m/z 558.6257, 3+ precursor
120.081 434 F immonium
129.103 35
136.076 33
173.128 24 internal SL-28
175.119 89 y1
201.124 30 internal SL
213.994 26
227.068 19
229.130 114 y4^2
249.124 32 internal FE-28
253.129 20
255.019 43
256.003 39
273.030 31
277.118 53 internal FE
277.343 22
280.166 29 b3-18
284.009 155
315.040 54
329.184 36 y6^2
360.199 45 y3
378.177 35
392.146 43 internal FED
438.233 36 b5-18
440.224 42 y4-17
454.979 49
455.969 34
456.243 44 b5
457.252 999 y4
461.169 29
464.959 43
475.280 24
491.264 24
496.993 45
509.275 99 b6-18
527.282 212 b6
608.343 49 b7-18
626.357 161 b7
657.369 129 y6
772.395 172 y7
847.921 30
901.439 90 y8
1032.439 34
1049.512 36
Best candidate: PSLSAAVFEDSLPGQR
Confidence in the match: 99%
Mods: none
Monoisotopic mass: 1672.8420 Da
Mass error: +7.9 ppm
Bonds covered: 9 of 15
Stretches of unproven order: P1-A5, S11-L12, G14-Q15

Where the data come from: Organism of origin: Homo sapiens. The proteins were cleaved with trypsin. The experiment used HCD for fragmentation.